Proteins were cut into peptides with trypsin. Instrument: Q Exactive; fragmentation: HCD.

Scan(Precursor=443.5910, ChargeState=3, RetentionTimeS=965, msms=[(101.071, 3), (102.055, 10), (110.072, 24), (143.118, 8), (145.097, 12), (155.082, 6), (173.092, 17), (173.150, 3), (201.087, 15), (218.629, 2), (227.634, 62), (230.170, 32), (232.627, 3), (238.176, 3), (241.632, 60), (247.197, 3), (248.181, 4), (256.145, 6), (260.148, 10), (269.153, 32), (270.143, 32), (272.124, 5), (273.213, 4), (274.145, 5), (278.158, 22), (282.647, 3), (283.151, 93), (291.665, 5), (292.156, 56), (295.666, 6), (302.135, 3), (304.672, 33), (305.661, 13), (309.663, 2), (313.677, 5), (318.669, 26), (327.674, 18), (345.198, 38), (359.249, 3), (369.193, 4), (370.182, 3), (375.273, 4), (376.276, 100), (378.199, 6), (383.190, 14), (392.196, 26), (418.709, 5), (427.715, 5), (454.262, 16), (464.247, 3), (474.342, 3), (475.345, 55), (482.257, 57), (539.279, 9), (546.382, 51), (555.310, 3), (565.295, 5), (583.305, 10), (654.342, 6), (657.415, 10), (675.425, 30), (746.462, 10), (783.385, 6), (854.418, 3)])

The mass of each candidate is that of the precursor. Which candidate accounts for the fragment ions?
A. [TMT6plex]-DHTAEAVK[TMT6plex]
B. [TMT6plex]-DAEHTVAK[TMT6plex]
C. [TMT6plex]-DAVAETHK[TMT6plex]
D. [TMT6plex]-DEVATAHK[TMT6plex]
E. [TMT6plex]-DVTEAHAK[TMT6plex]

A, sequence [TMT6plex]-DHTAEAVK[TMT6plex].

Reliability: high, 99%
Assignments:
376.276: y1
283.151: b3-H2O++
241.632: b2++
482.257: b2
292.156: b3++
475.345: y2
546.382: y3
345.198: b1
230.170: whole tag
675.425: y4
318.669: b4-H2O++
392.196: b5++
110.072: imm. H
327.674: b4++
173.092: TA internal
454.262: a2
201.087: AE internal
383.190: b5-H2O++
145.097: TA-CO internal
746.462: y5
102.055: imm. E
583.305: b3
657.415: y4-H2O
783.385: b5
155.082: TA-H2O internal
654.342: b4
427.715: b6++
418.709: b6-H2O++
272.124: AEA internal
565.295: b3-H2O
555.310: a3
464.247: b2-H2O
238.176: y2++
854.418: b6
232.627: b2-H2O++
302.135: TAE internal
359.249: y1-NH3